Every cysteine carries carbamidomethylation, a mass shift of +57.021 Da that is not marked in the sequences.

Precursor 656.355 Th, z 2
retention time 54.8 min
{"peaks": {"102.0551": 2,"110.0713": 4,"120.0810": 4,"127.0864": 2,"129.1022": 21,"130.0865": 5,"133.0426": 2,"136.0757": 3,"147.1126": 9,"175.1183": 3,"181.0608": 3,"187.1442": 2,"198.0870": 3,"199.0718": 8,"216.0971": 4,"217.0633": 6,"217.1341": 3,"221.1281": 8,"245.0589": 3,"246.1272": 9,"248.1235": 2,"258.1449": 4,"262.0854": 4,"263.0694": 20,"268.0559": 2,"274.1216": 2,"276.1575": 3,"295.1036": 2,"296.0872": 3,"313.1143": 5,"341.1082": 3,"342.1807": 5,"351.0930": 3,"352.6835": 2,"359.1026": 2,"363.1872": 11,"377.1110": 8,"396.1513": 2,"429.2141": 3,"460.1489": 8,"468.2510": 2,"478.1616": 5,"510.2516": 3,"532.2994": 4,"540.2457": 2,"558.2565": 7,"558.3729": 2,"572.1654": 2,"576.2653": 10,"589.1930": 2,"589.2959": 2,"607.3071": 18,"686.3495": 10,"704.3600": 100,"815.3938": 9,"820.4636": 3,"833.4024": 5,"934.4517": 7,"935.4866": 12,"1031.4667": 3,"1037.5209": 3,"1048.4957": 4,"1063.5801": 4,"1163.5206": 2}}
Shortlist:
#1 TFKDDFGVVRK | 0.90
Molecular formula: C60H94N16O17; Intensity explained: 18%; Neutral mass: 1310.695 Da
Explained peaks: 147.1126: y1, 558.3729: y5, 820.4636: y7, 935.4866: y8, 468.2510: y8++, 1063.5801: y9, 532.2994: y9++, 129.1022: y1-H2O, 130.0865: y1-NH3, 221.1281: a2, 120.0810: imm F
Apparently also in the isolation window: M(+15.99)DNTEPPFSEK (2+, m/z 655.78): 263.0694: b2, 276.1575: y2, 363.1872: y3, 377.1110: b3, 478.1616: b4, 510.2516: y4, 607.3071: y5, 704.3600: y6, 833.4024: y7, 934.4517: y8, 1048.4957: y9, 1163.5206: y10

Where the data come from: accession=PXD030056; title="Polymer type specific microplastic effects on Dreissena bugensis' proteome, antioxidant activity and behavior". Taxon: Dreissena rostriformis bugensis. Recorded for this sample: material: digestive gland. Proteolytic enzyme: trypsin. Mass spectrometer used: Q Exactive HF-X.